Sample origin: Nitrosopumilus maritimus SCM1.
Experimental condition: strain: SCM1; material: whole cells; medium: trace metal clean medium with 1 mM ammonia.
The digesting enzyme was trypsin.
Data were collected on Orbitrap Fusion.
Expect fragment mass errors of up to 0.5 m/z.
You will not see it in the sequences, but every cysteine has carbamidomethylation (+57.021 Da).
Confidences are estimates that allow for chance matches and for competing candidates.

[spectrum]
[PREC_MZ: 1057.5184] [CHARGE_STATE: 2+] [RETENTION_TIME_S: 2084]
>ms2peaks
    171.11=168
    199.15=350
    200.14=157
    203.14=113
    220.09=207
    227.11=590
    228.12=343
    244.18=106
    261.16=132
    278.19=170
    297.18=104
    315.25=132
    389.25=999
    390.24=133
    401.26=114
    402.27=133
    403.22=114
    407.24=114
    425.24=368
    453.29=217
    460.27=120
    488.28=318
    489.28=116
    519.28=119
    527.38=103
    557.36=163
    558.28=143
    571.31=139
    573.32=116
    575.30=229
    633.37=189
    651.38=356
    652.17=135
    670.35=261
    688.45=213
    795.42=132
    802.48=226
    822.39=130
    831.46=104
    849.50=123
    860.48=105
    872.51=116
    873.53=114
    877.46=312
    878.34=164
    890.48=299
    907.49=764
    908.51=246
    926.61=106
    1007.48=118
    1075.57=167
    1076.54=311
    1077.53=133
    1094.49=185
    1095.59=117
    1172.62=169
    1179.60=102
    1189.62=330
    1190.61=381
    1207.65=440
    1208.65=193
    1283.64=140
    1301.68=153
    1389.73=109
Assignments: y8 (907.49), y11 +LGL (1190.61), b11 (1094.49), b12 +L (1207.65), y8-NH3 (890.48), y11-H2O (1172.62), b11-H2O (1076.54), b12-H2O (1189.62), y8 M+1 (908.51), b11 M+1 (1095.59), b12 M+1 (1208.65)
Assignment: TGAAYLM[+15.9949]SLLGLDKDDESAK - good, 85%
Error: -1.3 ppm; Backbone bonds with an ion: 3 of 19; Protein: Pyruvate carboxyltransferase (Nmar_1293, A9A1L0)